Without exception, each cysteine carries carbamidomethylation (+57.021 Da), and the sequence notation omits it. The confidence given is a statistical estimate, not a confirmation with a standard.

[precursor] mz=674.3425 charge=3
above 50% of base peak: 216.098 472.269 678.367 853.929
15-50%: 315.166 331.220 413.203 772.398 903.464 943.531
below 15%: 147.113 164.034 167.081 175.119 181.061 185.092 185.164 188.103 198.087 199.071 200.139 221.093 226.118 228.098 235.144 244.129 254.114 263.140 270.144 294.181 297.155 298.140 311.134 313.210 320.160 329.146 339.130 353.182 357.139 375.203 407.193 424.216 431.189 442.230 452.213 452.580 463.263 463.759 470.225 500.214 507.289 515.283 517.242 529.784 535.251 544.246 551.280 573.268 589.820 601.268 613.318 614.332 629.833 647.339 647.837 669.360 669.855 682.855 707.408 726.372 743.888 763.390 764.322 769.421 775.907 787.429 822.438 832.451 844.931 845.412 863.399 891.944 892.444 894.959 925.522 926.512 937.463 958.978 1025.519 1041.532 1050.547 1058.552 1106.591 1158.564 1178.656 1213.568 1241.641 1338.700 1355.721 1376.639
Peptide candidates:
  SQVYGMPSLDPSTIVDRR | 99%
Modifications: none; Molecular formula: C86H141N25O29S; Monoisotopic mass: 2020.0048 Da; Cleavages seen: 9 of 17; Precursor neutral mass: 2020.006 Da
Matched peaks: y_8^2+ 472.269 | b_2 216.098 | y_15^2+ 853.929 | y_12^2+ 678.367 | y_14^2+ 772.398 | y_16^2+ 903.464 | y_8 943.531 | y_2 331.220 | b_3 315.166 | internal PSLD 413.203 | internal VYG 320.160 | b_2-NH3 199.071 | y_8-NH3 926.512 | y_1 175.119 | y_13^2+ 743.888 | y_8-H2O 925.522 | y_12-NH3^2+ 669.855 | internal PSTIVD 613.318 | b_3-NH3 298.140 | internal VY-CO 235.144 | a_2 188.103 | y_12-H2O^2+ 669.360 | y_8-H2O^2+ 463.263 | y_2-H2O 313.210 | y_12-NH3 1338.700 | y_8-NH3^2+ 463.759 | internal VY 263.140 | y_9-NH3 1041.532 | internal PS 185.092 | y_15-H2O^2+ 844.931 | y_15-NH3^2+ 845.412 | b_2-H2O 198.087 | b_5 535.251 | internal YG 221.093 | b_3-H2O 297.155 | b_5-H2O 517.242 | y_17-NH3^2+ 958.978 | y_11-NH3 1241.641 | y_12 1355.721 | y_9^2+ 529.784 | y_14-H2O^2+ 763.390 | y_9 1058.552 | internal PS-H2O 167.081

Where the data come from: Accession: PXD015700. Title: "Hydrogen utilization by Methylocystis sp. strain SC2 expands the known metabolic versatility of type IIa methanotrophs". The sample material stems from Methylocystis hydrogenophila. Conditions of this sample: strain: SC2; material: cells. Digestion of the proteins employed trypsin. Instrument for these spectra: Q Exactive.